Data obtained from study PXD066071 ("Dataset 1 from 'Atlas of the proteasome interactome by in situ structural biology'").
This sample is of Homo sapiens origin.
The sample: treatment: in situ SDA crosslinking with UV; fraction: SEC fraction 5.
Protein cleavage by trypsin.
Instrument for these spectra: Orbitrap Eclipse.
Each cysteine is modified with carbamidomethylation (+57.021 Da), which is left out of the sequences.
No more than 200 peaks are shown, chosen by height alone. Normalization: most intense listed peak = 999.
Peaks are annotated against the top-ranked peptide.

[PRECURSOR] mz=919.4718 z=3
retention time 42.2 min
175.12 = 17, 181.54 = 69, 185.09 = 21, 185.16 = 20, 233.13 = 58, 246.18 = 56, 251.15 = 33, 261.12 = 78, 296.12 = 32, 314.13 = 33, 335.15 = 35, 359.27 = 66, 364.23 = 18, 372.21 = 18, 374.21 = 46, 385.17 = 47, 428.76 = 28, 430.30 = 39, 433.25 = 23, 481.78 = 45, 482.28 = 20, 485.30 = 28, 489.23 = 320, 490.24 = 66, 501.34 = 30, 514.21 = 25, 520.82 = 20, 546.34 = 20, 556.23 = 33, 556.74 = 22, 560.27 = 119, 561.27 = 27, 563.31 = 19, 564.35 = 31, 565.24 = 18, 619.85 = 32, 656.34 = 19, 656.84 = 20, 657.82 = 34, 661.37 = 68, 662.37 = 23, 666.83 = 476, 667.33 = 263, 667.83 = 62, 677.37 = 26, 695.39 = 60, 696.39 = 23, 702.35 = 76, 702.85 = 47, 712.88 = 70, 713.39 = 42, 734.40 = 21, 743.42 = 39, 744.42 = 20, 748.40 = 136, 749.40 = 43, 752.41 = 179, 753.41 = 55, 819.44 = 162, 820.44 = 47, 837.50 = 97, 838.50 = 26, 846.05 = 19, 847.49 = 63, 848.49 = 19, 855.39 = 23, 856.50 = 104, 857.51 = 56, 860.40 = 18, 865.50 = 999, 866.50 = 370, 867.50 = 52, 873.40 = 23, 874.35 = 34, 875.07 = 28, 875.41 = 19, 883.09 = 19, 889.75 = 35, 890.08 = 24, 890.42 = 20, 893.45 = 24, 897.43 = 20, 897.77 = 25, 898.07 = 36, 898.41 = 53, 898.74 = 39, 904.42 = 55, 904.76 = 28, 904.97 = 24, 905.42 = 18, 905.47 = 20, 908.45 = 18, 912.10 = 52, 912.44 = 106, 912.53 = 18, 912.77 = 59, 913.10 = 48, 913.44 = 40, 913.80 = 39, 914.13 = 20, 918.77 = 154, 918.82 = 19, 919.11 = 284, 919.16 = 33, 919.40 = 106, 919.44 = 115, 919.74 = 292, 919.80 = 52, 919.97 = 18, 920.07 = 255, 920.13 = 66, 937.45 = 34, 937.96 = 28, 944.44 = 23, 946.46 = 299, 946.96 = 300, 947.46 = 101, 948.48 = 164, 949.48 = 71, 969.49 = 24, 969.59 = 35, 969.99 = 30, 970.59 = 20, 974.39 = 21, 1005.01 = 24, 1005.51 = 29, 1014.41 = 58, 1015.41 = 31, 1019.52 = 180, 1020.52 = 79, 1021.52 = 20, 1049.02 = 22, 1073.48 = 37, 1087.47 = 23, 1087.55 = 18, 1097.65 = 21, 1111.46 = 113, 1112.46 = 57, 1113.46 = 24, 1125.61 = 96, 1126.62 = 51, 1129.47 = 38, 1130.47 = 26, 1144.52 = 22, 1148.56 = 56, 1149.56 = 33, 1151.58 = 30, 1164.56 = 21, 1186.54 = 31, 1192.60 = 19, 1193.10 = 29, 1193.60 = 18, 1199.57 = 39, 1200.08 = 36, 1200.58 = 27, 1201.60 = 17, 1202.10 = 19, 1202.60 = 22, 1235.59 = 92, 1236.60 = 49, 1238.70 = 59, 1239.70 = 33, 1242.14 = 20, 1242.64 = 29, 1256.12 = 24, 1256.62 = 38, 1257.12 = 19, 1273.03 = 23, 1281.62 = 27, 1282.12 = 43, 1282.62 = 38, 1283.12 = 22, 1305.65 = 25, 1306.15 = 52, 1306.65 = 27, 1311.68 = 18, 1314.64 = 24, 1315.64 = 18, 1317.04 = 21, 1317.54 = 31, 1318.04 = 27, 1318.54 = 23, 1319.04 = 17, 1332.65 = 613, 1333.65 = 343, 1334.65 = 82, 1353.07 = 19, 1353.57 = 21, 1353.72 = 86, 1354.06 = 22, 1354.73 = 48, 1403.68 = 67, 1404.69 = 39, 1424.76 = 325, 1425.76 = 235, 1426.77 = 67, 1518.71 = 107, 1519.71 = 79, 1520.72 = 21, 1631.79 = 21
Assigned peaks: 246.18 is y2+ +VK | 359.27 is y3+ +L | 430.30 is y4+ +A | 501.34 is y5+ +A | 661.37 is y6+ +C | 748.40 is y7+ +S | 819.44 is y8+ +A | 948.48 is y9+ +E | 1019.52 is y10+ +A | 1148.56 is y11+ +E | 1235.59 is y12+ +S | 1332.65 is y13+ +P | 666.83 is y13++ | 1403.68 is y14+ +A | 702.35 is y14++ | 1518.71 is y15+ +D | 1631.79 is y16+ +L | 946.46 is y18++ +PY | 251.15 is b2+ +HL | 364.23 is b3+ +L | 564.35 is b5+ +SL | 695.39 is b6+ +M | 752.41 is b7+ +G | 865.50 is b8+ +I | 433.25 is b8++ | 481.78 is b9++ +P | 1125.61 is b10+ +Y | 563.31 is b10++ | 1238.70 is b11+ +L | 619.85 is b11++ | 1353.72 is b12+ +D | 677.37 is b12++ | 1424.76 is b13+ +A | 712.88 is b13++ | 904.97 is b17++ | 969.49 is b18++ +E | 1005.01 is b19++ +A | 1199.57 is b23++ | 1256.12 is b24++ +L | 1305.65 is b25++ +V | 1314.64 is y13-H2O+ | 657.82 is y13-H2O++ | 937.45 is y18-H2O++ | 546.34 is b5-H2O+ | 734.40 is b7-H2O+ | 847.49 is b8-H2O+ | 837.50 is a8+ | 913.80 is p-NH3+++ | 185.09 is int PS | 233.13 is int PY-CO | 261.12 is int PY | 296.12 is int PSE-H2O | 314.13 is int PSE | 374.21 is int IPY | 385.17 is int APSE | 489.23 is int PYLD | 514.21 is int PSEAE | 560.27 is int PYLDA | 482.28 is b9++ isotope | 490.24 is int PYLD isotope | 561.27 is int PYLDA isotope | 662.37 is y6+ isotope | 667.33 is y13++ isotope | 667.83 is y13++ 2nd isotope | 696.39 is b6+ isotope | 702.85 is y14++ isotope | 713.39 is b13++ isotope | 749.40 is y7+ isotope | 753.41 is b7+ isotope | 820.44 is y8+ isotope | 838.50 is a8+ isotope | 848.49 is b8-H2O+ isotope | 866.50 is b8+ isotope | 867.50 is b8+ 2nd isotope | 905.47 is b17++ isotope | 914.13 is p-NH3+++ isotope | 937.96 is y18-H2O++ isotope | 946.96 is y18++ isotope | 947.46 is y18++ 2nd isotope | 949.48 is y9+ isotope | 969.99 is b18++ isotope | 1005.51 is b19++ isotope | 1020.52 is y10+ isotope | 1021.52 is y10+ 2nd isotope | 1126.62 is b10+ isotope | 1149.56 is y11+ isotope | 1200.08 is b23++ isotope | 1200.58 is b23++ 2nd isotope | 1236.60 is y12+ isotope | 1239.70 is b11+ isotope | 1256.62 is b24++ isotope | 1257.12 is b24++ 2nd isotope | 1306.15 is b25++ isotope | 1306.65 is b25++ 2nd isotope | 1315.64 is y13-H2O+ isotope | 1333.65 is y13+ isotope | 1334.65 is y13+ 2nd isotope | 1354.73 is b12+ isotope | 1404.69 is y14+ isotope | 1425.76 is b13+ isotope | 1426.77 is b13+ 2nd isotope | 1519.71 is y15+ isotope | 1520.72 is y15+ 2nd isotope
Best hit: HLLSLMGIPYLDAPSEAEASCAALVK, secure
Modifications: only the fixed ones
Chemical formula: C122H198N30O38S2
Intensity explained: 70%
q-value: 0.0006
Protein match: Flap endonuclease 1 (FEN1, P39748)
Location: 143-168
Neutral mass: 2755.394 Da
Stretches of unproven order: H1-L2, S4-L5